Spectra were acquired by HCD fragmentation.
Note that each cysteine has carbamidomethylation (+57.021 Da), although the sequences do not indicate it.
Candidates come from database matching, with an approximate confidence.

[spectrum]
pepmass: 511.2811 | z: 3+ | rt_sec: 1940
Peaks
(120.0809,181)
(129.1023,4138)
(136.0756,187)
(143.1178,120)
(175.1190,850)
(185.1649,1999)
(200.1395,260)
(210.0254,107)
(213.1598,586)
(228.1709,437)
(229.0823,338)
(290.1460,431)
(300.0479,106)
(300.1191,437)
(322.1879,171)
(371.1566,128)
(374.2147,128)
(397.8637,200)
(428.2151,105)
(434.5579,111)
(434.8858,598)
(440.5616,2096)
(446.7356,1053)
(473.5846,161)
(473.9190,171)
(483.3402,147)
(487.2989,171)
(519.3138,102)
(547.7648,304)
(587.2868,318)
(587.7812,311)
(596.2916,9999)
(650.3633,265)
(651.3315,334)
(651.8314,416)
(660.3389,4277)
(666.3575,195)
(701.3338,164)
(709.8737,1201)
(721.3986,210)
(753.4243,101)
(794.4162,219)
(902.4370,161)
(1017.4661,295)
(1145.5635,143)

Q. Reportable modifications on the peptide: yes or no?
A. No, nothing to report.

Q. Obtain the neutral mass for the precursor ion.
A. It comes to 1530.821 Da, via (m/z − 1.00728) × 3.

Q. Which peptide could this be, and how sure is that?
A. IVKPSDIFGREDR - 0.99

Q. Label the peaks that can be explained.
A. imm. F 120.0809 | y1 175.1190 | a2 185.1649 | b2 213.1598 | VK internal 228.1709 | y2 290.1460 | PSD internal 300.1191 | y10^3 397.8637 | KPSD internal 428.2151 | y11^3 440.5616 | y7^2 446.7356 | y12^3 473.5846 | y12^3 13C 473.9190 | y9^2 547.7648 | y10-18^2 587.2868 | y10-17^2 587.7812 | y10^2 596.2916 | y11-18^2 651.3315 | y11-17^2 651.8314 | y11^2 660.3389 | y12^2 709.8737